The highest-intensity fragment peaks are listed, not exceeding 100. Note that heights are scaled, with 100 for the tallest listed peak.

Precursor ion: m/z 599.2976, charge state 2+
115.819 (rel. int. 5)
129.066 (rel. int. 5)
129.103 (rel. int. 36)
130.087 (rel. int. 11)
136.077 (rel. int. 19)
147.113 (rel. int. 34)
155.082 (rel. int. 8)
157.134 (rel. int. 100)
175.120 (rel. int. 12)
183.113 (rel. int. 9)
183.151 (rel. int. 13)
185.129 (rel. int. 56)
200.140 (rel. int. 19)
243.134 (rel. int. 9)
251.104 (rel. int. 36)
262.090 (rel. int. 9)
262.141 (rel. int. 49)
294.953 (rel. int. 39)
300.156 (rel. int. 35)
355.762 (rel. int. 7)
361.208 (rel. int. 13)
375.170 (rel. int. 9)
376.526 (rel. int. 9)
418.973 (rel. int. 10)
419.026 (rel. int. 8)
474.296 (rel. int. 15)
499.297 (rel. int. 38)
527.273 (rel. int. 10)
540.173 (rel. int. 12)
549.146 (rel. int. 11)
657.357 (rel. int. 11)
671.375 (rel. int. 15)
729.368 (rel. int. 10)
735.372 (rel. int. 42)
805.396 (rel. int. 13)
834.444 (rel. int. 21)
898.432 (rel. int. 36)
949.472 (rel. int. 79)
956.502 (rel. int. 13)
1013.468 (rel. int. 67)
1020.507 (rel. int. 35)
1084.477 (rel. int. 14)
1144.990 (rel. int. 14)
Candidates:
1) LADYNM[Oxidation]LVDK | 99%
Mods: oxidation on M6; Calculated mass: 1196.5747 Da; Error: +4.9 ppm; Share of listed intensity explained: 66%; Cleavages seen: 7 of 9; Species: Homo sapiens
Fragment assignments: 129.103: y1-H2O+, 130.087: y1-NH3+, 136.077: imm Y, 147.113: y1+, 157.134: a2+, 185.129: b2+, 262.141: y2+, 300.156: b3+, 361.208: y3+, 375.170: internal-NM[Oxidation]L, 474.296: y4+, 671.375: y6-CH4SO+, 735.372: y6+, 834.444: y7-CH4SO+, 898.432: y7+, 949.472: y8-CH4SO+, 1013.468: y8+, 1020.507: y9-CH4SO+

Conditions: In terms of species, the sample is from Homo sapiens. Fragmentation by HCD.